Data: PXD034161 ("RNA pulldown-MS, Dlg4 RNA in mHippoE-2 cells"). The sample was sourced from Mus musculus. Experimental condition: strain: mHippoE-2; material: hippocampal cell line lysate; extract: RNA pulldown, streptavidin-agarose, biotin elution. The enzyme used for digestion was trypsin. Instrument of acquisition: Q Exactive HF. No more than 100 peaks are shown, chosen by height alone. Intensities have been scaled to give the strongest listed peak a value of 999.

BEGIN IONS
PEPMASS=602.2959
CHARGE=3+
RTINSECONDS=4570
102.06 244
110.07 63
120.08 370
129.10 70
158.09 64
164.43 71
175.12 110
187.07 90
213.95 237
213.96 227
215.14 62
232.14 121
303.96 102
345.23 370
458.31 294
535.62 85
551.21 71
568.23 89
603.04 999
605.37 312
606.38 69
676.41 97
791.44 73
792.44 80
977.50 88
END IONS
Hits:
1) ELGNGDIEGEDAFLLGR	99%
Elemental formula: C77H121N21O29 | Calculated mass: 1803.8639 Da | Intensity explained: 55% | Organism: Mus musculus | Neutral mass: 1803.866 Da | Order not shown by the fragments: E1-E8, G9-E10
Peaks accounted for: 175.12 y(1), 232.14 y(2), 345.23 y(3), 458.31 y(4), 605.37 y(5), 676.41 y(6), 791.44 y(7), 977.50 y(9), 158.09 y(1)-NH3, 568.23 b(6)-H2O, 102.06 a(1), 215.14 a(2), 187.07 int. EG, 120.08 immonium F, 606.38 y(5) M+1